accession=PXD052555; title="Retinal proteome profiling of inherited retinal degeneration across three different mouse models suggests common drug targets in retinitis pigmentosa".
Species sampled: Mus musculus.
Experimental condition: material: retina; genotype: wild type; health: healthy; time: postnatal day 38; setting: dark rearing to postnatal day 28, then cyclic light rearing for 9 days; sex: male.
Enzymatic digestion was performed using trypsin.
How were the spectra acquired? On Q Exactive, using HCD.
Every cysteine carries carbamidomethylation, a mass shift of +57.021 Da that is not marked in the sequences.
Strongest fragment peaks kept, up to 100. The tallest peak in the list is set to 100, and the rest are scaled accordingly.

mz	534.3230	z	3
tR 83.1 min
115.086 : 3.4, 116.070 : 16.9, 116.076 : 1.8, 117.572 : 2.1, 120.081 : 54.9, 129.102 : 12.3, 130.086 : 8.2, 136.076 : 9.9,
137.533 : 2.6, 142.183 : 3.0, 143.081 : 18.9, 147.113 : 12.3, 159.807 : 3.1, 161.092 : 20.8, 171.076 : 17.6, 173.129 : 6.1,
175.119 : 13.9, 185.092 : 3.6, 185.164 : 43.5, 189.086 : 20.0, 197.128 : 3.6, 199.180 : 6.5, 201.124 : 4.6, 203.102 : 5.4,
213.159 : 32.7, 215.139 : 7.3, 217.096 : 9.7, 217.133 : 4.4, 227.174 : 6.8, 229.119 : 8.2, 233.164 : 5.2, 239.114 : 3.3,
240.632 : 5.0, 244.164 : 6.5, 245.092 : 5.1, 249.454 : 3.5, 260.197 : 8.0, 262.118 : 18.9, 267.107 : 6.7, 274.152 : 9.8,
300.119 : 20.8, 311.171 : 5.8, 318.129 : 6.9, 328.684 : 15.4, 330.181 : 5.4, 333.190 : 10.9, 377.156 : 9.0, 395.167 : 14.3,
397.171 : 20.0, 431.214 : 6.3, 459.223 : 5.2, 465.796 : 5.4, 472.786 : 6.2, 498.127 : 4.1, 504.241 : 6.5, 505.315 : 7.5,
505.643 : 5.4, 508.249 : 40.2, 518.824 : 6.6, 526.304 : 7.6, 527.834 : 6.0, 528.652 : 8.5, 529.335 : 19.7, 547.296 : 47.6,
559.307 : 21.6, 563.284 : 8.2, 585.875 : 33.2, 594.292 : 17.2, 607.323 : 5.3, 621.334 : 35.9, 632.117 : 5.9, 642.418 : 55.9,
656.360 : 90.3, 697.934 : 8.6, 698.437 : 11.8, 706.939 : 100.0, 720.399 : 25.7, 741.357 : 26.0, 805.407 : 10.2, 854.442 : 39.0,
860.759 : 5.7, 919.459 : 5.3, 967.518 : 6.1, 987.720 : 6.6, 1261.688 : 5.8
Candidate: STELLIRKLPFQR - 99%
Precursor mass error: +0.7 ppm
Share of listed intensity explained: 37%
Backbone bonds with an ion: 6 of 12
Precursor neutral mass: 1599.947 Da
Order not shown by the fragments: S1-T2, I6-L9, P10-Q12
Assignments: y11++ = 706.939, y10++ = 642.418, imm. F = 120.081, y4 = 547.296, y9++ = 585.875, a2 = 161.092, b3-H2O = 300.119, b2 = 189.086, y8++ = 529.335, b2-H2O = 171.076, y1 = 175.119, y11-H2O++ isotope = 698.437, y4++ = 274.152, y11-H2O++ = 697.934, prec-NH3+++ = 528.652, b3 = 318.129, b9-H2O++ = 518.824, b4 = 431.214, b9++ = 527.834
Probable second peptide in the scan: HEQILVLDPPSDLK [z=3] - y1 = 147.113, y2 = 260.197, b2 = 267.107, b3 = 395.167, b4 = 508.249, y5 = 559.307, b5 = 621.334, y6 = 656.360, b6 = 720.399